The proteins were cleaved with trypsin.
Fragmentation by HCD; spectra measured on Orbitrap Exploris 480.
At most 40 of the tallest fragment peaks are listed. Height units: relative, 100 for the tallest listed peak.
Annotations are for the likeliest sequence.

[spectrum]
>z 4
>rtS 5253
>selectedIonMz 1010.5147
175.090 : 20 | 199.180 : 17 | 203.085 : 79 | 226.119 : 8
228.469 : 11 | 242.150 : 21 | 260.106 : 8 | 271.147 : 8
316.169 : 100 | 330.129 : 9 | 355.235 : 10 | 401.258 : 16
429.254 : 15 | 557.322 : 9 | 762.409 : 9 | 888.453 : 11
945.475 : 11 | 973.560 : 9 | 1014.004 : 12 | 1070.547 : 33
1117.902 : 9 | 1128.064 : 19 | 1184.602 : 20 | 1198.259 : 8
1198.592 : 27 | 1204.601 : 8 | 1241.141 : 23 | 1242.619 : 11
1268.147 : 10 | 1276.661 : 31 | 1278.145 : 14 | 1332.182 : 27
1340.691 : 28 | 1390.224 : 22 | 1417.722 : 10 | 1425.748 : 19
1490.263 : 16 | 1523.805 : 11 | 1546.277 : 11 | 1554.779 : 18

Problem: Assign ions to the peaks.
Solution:
973.560	y8
1523.805	y13
762.409	y13^2+
888.453	y15^2+ +HD
945.475	y16^2+ +N
1014.004	y17^2+ +H
1070.547	y18^2+ +L
1128.064	y19^2+ +D
1184.602	y20^2+ +I
1241.141	y21^2+ +L
1276.661	y22^2+ +A
1340.691	y23^2+ +Q
1390.224	y24^2+ +V
1425.748	y25^2+ +A
1490.263	y26^2+ +E
1554.779	y27^2+ +E
1117.902	y30^3+ +GSV
203.085	b2 +MA
316.169	b3 +L
429.254	b4 +I
1268.147	y22-NH3^2+
1332.182	y23-NH3^2+
1546.277	y27-NH3^2+
175.090	a2
401.258	a4
242.150	int IQ
260.106	int QM
330.129	int EEA
355.235	int LIQ

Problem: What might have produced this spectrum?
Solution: MALIQMGSVEEAVQALIDLHNHDLGENHHLRVSFSK, probability 99%